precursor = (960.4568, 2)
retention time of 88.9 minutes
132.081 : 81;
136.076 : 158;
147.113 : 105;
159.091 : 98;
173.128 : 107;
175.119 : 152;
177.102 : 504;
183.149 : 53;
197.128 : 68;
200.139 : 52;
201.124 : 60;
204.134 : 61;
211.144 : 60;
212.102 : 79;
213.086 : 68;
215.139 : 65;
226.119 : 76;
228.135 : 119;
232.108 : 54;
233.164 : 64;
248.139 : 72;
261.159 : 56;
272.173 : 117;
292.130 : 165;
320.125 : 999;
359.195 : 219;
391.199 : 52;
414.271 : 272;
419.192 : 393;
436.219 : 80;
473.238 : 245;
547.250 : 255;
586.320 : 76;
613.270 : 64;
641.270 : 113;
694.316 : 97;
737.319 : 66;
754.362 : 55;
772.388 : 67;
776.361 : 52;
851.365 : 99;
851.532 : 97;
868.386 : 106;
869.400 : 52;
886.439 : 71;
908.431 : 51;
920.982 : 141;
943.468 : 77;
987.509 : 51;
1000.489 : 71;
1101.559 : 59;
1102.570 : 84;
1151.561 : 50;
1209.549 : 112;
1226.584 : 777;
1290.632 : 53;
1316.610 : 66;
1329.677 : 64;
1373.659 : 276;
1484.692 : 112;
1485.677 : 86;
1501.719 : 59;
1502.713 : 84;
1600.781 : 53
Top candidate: [+57.0215]-FDVQFPENNWINPDK, probability 75%
Observed mass: 1918.899 Da
Fragment assignments: 320.125 is b2+ | 1226.584 is y10+ | 177.102 is a1+ | 419.192 is b3+ | 1373.659 is y11+ | 547.250 is b4+ | 473.238 is y4+ | 359.195 is y3+ | 292.130 is a2+ | 228.135 is internal VQ | 641.270 is internal PENNW | 1209.549 is y10-NH3+ | 1484.692 is y12-NH3+ | 147.113 is y1+ | 159.091 is immonium W | 694.316 is b5+ | 1502.713 is y12+ isotope | 212.102 is internal NP | 586.320 is y5+ | 886.439 is y7+ | 1000.489 is y8+ | 213.086 is internal PD | 772.388 is y6+ | 1501.719 is y12+ | 1600.781 is y13+ | 391.199 is a3+ | 200.139 is internal VQ-CO

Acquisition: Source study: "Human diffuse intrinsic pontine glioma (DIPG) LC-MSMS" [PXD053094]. The origin of the sample is Homo sapiens. The sample: material: anti-Flag immunoprecipitate from whole-cell lysate; extract: Flag affinity pull-down, SDS-PAGE gel bands. Digestion: trypsin. Measured on Q Exactive HF (HCD).